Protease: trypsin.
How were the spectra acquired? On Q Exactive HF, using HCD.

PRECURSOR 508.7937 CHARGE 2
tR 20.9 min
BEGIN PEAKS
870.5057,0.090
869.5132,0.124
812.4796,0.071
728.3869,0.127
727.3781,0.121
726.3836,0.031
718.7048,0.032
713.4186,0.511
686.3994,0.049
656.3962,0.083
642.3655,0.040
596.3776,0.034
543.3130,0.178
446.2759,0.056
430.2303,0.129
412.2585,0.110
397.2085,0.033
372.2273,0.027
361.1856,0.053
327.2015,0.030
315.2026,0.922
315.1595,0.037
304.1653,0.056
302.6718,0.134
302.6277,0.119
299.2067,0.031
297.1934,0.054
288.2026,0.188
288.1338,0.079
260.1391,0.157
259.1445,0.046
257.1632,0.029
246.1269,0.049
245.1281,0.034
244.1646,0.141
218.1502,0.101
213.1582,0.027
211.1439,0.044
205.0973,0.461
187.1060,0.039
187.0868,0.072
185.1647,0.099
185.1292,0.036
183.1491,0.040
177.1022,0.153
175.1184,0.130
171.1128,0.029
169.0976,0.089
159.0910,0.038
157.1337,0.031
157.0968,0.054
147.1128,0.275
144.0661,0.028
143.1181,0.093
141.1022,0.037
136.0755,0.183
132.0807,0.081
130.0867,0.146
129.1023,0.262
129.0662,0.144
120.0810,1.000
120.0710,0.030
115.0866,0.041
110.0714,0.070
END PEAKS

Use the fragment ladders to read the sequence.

The precursor appears at m/z 508.7937 with charge 2+; its neutral mass is 1015.573 Da.

The y series is read from the C-terminus and starts from water plus a proton (19.018):
y1 147.1128: +128.0950 = K
y2 218.1502: +71.0374 = A
y3 315.2026: +97.0524 = P
y4 430.2303: +115.0277 = D
y5 543.3130: +113.0827 = L/I
y6 656.3962: +113.0832 = L/I
y7 713.4186: +57.0224 = G
y8 812.4796: +99.0610 = V
y9 869.5132: +57.0336 = G
MH+ - last y ion: 147.07 = F

The b-ion series, read from the N-terminus, with a start of 1.007 (one proton):
b2 205.0973: +204.0900 = a gap (could be F + G, in either order)
b3 304.1653: +99.0680 = V
b4 361.1856: +57.0203 = G

Peptide: FGVGIIDPAK | calculated mass: 1015.570 Da. The masses do not tell L from I, so that choice is not read from the ladders.

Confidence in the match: 99%
Peaks accounted for: y1 +K (147.1128); y2 +A (218.1502); y3 +P (315.2026); y4 +D (430.2303); y5 +I (543.3130); y6 +I (656.3962); y7 +G (713.4186); y8 +V (812.4796); y9 +G (869.5132); b2 +FG (205.0973); b3 +V (304.1653); b4 +G (361.1856); y1-H2O (129.1023); y1-NH3 (130.0867); y3-H2O (297.1934); b2-H2O (187.0868); a2 (177.1022); internal PA-CO (141.1022); internal GI-CO (143.1181); internal GV (157.0968); internal PA (169.0976); internal GI (171.1128); internal GVGI (327.2015); internal IDPA (397.2085); Imm-F (120.0810)